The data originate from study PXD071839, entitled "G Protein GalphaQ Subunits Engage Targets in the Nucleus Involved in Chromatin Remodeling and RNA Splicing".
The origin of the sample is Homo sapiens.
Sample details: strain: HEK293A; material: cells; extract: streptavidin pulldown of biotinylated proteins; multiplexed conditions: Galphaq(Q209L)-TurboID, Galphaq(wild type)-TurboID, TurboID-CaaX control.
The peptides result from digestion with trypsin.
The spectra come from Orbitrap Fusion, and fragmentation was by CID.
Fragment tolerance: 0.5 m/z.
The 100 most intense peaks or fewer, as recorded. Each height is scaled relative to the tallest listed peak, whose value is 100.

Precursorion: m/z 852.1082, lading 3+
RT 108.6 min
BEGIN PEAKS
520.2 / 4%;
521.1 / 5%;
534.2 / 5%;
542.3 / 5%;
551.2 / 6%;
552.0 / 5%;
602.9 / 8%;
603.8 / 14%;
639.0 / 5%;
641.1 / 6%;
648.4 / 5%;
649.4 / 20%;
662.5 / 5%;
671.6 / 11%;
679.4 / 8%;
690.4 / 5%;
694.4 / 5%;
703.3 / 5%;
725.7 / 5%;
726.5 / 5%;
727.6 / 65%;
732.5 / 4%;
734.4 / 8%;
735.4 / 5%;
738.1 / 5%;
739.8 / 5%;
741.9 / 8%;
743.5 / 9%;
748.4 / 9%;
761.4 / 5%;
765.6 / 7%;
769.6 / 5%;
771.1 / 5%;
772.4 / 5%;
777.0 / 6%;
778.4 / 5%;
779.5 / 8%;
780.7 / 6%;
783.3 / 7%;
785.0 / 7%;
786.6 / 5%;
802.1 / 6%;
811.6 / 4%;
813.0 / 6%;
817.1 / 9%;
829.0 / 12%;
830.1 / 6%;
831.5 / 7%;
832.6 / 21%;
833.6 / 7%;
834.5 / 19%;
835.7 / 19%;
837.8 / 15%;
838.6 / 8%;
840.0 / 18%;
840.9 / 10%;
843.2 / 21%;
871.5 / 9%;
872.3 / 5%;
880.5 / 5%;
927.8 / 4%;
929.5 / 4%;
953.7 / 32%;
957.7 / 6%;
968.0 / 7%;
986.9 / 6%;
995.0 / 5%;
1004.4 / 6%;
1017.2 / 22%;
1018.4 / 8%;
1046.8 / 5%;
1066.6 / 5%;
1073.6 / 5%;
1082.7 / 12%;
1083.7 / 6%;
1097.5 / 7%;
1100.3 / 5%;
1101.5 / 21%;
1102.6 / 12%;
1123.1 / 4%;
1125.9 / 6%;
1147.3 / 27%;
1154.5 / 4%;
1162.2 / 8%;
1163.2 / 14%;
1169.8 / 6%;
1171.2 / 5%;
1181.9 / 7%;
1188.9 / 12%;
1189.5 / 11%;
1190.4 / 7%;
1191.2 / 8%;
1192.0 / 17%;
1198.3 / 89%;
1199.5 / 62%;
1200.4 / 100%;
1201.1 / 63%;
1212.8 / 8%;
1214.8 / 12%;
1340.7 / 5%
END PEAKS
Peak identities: y9(2+) 727.6, y13(2+) 953.7, b15(2+) 1147.3, b8 1101.5, b4 649.4, b14(2+) 1082.7, b8+i 1102.6, b9 1214.8, b5 748.4, y8 1340.7, y4 520.2
Leading candidate: (tmtpro)-GTADVTHDLQEMK(tmtpro)EESR
Posterior probability: 99%
Lower-ranked matches: nothing close
Modified residues: a TMTpro tag on the N-terminus and a TMTpro tag on K13 | Formula: C94[13C]14H178N26[15N]4O38S | Precursor error: +1.5 ppm | Bond coverage: 7 of 16 | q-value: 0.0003 | From protein: Solute carrier family 2, facilitated glucose transporter member 1 (SLC2A1, P11166) | Location: 233-249 | Order taken from the database: G1-D4, T6-D8, Q10-K13, S16-R17